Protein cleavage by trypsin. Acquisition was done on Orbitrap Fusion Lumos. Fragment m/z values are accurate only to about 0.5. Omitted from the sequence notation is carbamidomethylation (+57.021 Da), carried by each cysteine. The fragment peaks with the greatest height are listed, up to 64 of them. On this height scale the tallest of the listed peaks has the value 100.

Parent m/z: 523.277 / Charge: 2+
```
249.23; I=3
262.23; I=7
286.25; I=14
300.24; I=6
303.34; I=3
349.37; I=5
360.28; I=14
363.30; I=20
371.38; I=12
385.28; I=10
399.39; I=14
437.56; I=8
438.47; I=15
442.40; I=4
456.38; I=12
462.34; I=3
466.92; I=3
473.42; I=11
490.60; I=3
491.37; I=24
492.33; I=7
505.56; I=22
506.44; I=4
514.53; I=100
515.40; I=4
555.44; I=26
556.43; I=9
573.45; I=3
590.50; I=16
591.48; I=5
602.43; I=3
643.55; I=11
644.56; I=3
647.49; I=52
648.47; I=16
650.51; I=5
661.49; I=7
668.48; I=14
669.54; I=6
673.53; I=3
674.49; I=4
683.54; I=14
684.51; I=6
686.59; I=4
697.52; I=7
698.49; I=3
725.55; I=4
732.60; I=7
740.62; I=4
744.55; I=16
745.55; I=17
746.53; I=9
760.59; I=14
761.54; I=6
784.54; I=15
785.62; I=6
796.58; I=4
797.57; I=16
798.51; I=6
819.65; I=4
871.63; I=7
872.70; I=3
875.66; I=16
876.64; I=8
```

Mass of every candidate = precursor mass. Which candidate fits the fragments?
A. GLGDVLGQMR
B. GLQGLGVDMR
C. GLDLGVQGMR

It's C: GLDLGVQGMR.

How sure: secure
Assignments: p-18^2 514.53, y6 647.49, b6 555.44, y4 491.37, y3 363.30, y6 iso1 648.47, y8 875.66, y5 590.50, y8^2 or b5-18 438.47, b4 399.39, y7 760.59, b7 683.54, b3 286.25, a4 371.38, b5 456.38, y4-18 473.42, b6 iso1 556.43, y8 iso1 876.64, y4 iso1 492.33, b9 871.63, y7 iso1 761.54, b7 iso1 684.51, y5 iso1 591.48, b8 740.62, y5-17 573.45, b9 iso1 872.70